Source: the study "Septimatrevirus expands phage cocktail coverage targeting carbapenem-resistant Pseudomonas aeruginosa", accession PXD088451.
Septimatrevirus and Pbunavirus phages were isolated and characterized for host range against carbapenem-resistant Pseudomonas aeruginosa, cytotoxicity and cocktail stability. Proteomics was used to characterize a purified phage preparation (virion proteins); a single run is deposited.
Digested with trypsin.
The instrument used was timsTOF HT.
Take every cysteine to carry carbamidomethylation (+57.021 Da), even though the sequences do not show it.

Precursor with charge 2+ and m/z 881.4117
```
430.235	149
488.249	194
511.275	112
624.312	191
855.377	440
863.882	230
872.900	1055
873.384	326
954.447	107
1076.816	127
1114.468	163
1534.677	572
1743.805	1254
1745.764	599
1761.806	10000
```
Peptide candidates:
#1 QVFATTCVACHGPEGK	0.90
Modified residues: only the fixed ones
Elemental formula: C74H116N22O24S2
Calculated mass: 1760.7974 Da
Precursor mass error: +6.5 ppm
Matched intensity: 82%
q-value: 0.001
Order not shown by the fragments: Q1-V2, F3-T6, A9-C10, H11-G12, P13-K16
What each peak is:
430.235 y4
624.312 y6
855.377 y8
872.900 precursor-NH3++
954.447 y9
1114.468 y10
1534.677 y14
1761.806 precursor